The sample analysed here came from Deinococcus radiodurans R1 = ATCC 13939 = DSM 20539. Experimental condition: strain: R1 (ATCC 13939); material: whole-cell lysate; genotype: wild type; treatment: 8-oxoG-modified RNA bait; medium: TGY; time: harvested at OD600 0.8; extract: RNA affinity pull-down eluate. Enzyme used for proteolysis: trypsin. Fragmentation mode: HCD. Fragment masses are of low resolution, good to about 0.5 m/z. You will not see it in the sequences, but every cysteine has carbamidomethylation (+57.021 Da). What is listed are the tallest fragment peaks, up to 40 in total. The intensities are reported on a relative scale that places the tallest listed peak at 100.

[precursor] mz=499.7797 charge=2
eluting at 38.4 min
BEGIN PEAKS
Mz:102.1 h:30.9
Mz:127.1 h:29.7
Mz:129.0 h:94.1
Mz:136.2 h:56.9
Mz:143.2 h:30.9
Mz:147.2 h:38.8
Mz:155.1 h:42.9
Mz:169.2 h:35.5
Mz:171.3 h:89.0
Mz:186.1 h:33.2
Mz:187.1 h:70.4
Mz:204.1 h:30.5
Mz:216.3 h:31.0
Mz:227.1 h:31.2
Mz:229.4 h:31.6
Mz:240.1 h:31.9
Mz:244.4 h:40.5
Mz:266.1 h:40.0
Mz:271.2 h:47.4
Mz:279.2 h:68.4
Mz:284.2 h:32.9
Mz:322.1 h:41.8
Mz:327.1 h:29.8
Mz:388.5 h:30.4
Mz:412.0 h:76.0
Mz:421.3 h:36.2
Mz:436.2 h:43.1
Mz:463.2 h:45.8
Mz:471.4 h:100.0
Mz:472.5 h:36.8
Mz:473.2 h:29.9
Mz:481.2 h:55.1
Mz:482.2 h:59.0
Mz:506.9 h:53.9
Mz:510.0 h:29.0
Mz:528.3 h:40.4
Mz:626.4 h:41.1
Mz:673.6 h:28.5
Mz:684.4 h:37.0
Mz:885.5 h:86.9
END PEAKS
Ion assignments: 143.2 is a2 | 147.2 is y1 | 171.3 is b2 | 186.1 is y2-H2O | 204.1 is y2 | 471.4 is y5 | 472.5 is y5 isotope | 528.3 is b5 | 885.5 is y9
Top hit: LGEEVPVAGK, 0.99
PTMs: none
Theoretical neutral mass: 997.5444 Da
Precursor mass error: +0.4 ppm
Bonds covered: 5 of 9
Protein: Quinate/shikimate 5-dehydrogenase/glutamyl-tRNA reductase domain-containing protein (DR_0790, Q9RW79)
Organism: Deinococcus radiodurans